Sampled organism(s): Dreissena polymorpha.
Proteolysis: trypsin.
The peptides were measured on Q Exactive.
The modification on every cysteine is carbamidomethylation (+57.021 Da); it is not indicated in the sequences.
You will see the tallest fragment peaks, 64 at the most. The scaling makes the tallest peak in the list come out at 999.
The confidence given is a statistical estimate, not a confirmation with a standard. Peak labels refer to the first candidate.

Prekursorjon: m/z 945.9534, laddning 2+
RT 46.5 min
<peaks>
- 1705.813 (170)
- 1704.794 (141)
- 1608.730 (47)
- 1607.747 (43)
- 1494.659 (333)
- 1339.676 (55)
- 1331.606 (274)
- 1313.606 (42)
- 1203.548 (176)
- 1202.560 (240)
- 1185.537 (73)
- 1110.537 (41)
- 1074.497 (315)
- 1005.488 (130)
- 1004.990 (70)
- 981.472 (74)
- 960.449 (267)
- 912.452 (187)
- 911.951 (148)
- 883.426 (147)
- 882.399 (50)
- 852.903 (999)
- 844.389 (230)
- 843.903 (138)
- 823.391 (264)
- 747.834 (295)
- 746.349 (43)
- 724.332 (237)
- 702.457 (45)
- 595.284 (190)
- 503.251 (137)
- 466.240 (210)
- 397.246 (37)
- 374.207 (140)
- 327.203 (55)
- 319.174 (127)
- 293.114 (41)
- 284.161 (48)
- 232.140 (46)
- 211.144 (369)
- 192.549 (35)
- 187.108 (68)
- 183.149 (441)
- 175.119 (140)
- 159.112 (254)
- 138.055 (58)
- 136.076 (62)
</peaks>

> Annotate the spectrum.
imm(Y) 136.076; a2 159.112; y1 175.119; int(PI-CO) 183.149; b2 187.108; int(PI) 211.144; y2 232.140; b3 284.161; int(YE) 293.114; y3 319.174; int(PIY) 374.207; b4 397.246; y4 466.240; int(PIYE) 503.251; y5 595.284; y6 724.332; y12^2 747.834; y7 823.391; y14-H2O^2 843.903; y14-NH3^2 844.389; y14^2 852.903; y8 960.449; y9 1074.497; y10-NH3 1185.537; y10 1202.560; y11 1331.606; y12 1494.659; y13 1607.747; y14 1704.794

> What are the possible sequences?
SVPIYEQNHVEEFSGR, 99%

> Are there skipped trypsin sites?
No missed cleavages.

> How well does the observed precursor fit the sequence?
Computed m/z 945.9527, giving +0.8 ppm error.

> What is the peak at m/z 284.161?
Assignment for m/z 284.161: b3, i.e. the first 3 residues (SVP), charge 1+.

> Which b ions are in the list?
b2, b3 and b4.